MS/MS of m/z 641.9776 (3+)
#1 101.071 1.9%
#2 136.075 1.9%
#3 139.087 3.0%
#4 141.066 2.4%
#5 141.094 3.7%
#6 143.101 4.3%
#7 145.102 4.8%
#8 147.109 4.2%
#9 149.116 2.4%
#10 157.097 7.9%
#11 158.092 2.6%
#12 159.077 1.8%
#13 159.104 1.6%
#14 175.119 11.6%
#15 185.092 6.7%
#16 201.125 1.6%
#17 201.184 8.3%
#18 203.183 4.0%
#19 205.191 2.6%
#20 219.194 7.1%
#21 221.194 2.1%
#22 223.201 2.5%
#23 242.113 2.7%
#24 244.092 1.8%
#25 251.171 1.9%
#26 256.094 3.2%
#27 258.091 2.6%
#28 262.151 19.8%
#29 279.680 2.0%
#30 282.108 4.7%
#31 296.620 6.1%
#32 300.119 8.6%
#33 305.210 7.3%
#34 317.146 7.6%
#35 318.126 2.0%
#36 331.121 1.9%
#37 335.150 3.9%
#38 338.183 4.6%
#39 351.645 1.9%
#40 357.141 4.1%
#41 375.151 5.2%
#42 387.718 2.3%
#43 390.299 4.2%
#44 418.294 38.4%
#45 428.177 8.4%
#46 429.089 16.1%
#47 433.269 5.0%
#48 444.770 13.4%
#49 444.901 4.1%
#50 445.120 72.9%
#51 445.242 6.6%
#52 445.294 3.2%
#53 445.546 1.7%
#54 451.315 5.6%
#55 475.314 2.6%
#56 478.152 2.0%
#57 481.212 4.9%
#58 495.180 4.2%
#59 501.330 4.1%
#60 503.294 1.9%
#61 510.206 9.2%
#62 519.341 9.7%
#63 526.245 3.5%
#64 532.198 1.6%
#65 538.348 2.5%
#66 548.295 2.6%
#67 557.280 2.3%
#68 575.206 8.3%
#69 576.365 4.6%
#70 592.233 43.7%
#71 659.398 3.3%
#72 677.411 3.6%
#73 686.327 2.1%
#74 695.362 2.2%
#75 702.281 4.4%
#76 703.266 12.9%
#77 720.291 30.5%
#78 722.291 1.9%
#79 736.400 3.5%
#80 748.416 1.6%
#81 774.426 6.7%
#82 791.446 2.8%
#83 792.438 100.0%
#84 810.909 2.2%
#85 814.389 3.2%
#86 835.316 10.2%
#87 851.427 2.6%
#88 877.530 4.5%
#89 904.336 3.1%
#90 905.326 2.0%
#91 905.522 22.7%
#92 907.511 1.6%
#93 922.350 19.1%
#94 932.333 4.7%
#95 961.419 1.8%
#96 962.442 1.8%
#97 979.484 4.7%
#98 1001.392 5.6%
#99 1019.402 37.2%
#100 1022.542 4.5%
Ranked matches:
#1 (itraq8)-LTGTDIPSDQPC(cam)C(cam)R - 99%
PTMs: an iTRAQ 8-plex tag on the N-terminus, carbamidomethylation on C12 and carbamidomethylation on C13
Chemical formula: C71[13C]7H130N23[15N]O28S2
Monoisotopic mass: 1922.9133 Da
Share of listed intensity explained: 61%
Bonds covered: 13 of 13
Source protein: Endophilin-A3 (Sh3gl3, O35180)
Residues: 278-291
Order not fixed by the main ion series: none
Fragment assignments: {"101.071": "immonium Q", "141.066": "int. TG-H2O", "157.097": "int. PS-CO", "158.092": "y1-NH3", "159.077": "int. TG", "175.119": "y1", "185.092": "int. PS", "244.092": "int. DQ", "258.091": "int. PC(cam)", "282.108": "int. PSD-H2O", "296.620": "y4++", "300.119": "int. PSD", "305.210": "tag ion", "318.126": "y2-NH3", "331.121": "int. SDQ", "335.150": "y2", "375.151": "int. TGTD", "390.299": "a1", "418.294": "b1", "428.177": "int. PSDQ", "478.152": "y3-NH3", "495.180": "y3", "501.330": "b2-H2O", "510.206": "y8++", "519.341": "b2", "575.206": "y4-NH3", "576.365": "b3", "592.233": "y4", "659.398": "b4-H2O", "677.411": "b4", "703.266": "y5-NH3", "720.291": "y5", "774.426": "b5-H2O", "792.438": "b5", "835.316": "y6", "877.530": "a6", "904.336": "y7-H2O", "905.326": "y7-NH3", "905.522": "b6", "922.350": "y7", "1001.392": "y8-H2O", "1019.402": "y8"}

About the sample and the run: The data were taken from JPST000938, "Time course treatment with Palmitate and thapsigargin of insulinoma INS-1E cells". The material is from Rattus rattus. Sample details: material: INS-1E insulinoma cells; strain: INS-1E. Digestion was done with trypsin. Run on LTQ Orbitrap Velos, fragmented with HCD.